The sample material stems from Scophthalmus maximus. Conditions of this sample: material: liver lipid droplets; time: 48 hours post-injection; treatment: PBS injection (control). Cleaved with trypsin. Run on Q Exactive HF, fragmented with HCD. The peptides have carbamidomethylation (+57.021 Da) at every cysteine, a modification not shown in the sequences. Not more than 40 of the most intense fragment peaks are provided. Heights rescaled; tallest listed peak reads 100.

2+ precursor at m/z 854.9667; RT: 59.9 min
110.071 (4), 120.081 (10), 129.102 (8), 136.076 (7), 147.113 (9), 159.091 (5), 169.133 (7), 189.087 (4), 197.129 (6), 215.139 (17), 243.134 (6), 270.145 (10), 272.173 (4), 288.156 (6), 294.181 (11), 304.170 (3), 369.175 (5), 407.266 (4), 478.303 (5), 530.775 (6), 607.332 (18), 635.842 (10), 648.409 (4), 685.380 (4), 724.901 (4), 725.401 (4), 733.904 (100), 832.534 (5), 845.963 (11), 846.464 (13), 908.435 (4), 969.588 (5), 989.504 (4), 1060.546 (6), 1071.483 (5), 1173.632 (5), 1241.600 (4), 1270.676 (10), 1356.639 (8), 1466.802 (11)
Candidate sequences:
1. EIPVGDEHALAVALFK - 0.99
Theoretical neutral mass: 1707.9196 Da | Precursor error: -0.4 ppm | Intensity explained: 78% | Bonds covered: 11 of 15 | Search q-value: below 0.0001
Identified fragments: y(14)++ 733.904 | y(11)++ 607.332 | a(2) 215.139 | p-H2O++ isotope 846.464 | y(2) 294.181 | y(14) 1466.802 | p-H2O++ 845.963 | y(12)++ 635.842 | y(12) 1270.676 | immonium F 120.081 | y(1) 147.113 | y(1)-H2O 129.102 | PV-CO internal 169.133 | PV internal 197.129 | b(2) 243.134 | y(4) 478.303 | y(9) 969.588 | PVGD internal 369.175 | y(8) 832.534 | y(14)-H2O++ isotope 725.401 | y(6) 648.409 | y(3) 407.266 | y(14)-H2O++ 724.901 | y(13)++ 685.380 | immonium H 110.071